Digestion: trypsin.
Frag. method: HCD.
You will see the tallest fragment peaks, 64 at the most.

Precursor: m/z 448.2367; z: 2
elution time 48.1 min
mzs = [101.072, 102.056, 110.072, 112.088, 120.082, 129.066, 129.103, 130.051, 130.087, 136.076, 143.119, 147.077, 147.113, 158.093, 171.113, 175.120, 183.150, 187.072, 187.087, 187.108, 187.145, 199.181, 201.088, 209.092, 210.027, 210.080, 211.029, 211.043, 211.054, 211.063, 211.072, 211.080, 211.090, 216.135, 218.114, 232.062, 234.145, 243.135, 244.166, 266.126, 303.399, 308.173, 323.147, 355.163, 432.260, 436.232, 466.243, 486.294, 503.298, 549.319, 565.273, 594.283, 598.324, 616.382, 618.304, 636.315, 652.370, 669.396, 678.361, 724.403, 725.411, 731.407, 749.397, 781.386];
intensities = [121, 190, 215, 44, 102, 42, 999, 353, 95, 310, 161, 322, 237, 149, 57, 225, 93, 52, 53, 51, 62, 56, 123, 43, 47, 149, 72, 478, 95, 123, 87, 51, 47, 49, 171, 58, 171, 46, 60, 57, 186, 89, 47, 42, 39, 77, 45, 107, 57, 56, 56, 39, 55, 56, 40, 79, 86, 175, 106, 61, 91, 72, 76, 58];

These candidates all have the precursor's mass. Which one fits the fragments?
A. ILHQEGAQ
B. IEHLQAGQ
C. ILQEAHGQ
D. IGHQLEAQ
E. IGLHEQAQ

D = IGHQLEAQ. Matches among the b and y ions: 4 for A, 3 for B, 2 for C, 8 for D and 5 for E.

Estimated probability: 99%
Fragment ions:
- y1+, 147.08
- y2+, 218.11
- b2+, 171.11
- b3+, 308.17
- b4+, 436.23
- b5+, 549.32
- b6+, 678.36
- b7+, 749.40
- y1-H2O+, 129.07
- y1-NH3+, 130.05
- y2-NH3+, 201.09
- a2+, 143.12
- int(GHQ), 323.15
- imm Q, 101.07
- imm E, 102.06
- imm H, 110.07